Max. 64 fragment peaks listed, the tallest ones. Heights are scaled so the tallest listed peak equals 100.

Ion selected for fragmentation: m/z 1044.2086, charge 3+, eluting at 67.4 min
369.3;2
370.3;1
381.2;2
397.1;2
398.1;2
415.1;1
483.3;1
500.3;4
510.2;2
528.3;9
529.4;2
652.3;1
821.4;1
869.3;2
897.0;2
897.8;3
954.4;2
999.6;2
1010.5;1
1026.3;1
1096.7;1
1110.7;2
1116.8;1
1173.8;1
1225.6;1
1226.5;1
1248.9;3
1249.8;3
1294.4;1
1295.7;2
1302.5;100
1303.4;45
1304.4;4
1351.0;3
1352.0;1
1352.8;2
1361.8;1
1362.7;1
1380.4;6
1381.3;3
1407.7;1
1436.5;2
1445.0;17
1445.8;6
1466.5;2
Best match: IEEGVPQFLVLISSGK[+6.0201]SDDEVDDSAVELK[+6.0201]
Reliability: probable, 90%
Modified residues: a heavy SILAC label on K16 and a heavy SILAC label on K29; Elemental formula: C124[13C]12H220N32O51; Precursor mass error: +1.0 ppm; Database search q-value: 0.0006; From protein: Collagen alpha-3(VI) chain (Col6a3, E9PWQ3); Taxon: Mus musculus
Peak labels: a5 500.3 | b5-H2O 510.2 | b5 528.3 | b5 13C 529.4 | y24 2+ 1302.5 | y26 2+ 1380.4 | y27 2+ 1445.0

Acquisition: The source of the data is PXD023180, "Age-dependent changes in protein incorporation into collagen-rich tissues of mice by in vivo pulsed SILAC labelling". In terms of species, the sample is from Mus musculus. Cleavage enzyme: trypsin. Note that fragmentation was by CID. Fragments were measured at unit resolution, so match them within 0.5 m/z.